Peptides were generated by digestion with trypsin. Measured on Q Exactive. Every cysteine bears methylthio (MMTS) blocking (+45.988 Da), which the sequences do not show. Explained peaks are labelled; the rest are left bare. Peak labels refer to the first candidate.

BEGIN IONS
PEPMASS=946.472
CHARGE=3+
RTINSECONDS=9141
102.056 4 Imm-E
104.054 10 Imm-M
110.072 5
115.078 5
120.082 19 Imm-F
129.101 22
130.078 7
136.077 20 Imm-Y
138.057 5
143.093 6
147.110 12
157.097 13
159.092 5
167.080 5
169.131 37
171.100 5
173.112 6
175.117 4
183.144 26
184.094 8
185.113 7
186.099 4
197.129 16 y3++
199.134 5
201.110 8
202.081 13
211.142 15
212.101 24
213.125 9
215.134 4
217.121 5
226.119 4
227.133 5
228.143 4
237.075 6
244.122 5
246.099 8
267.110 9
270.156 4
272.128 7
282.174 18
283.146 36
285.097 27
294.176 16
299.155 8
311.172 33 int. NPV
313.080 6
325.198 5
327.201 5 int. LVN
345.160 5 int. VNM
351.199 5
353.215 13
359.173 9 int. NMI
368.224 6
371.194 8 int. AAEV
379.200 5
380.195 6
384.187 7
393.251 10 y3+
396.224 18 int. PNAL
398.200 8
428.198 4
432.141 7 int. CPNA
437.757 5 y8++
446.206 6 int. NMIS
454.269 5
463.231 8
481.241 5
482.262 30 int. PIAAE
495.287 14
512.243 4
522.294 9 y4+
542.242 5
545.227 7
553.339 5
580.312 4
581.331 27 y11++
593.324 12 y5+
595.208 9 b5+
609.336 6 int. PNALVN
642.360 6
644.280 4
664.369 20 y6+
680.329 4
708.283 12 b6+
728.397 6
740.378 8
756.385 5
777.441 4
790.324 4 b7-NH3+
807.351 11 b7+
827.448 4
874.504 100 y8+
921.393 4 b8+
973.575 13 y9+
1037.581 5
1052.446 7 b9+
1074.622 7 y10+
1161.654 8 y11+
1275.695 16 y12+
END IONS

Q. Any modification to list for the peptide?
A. The answer is no.

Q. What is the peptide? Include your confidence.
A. YCPNALVNMISNPVNSTVPIAAEVFK
Conf.: 0.99

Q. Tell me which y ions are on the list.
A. y3, y4, y5, y6, y8, y9, y10, y11 and y12.

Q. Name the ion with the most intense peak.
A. The ion y8+ gives the peak at m/z 874.504; it corresponds to the last 8 residues (PIAAEVFK), charge 1+.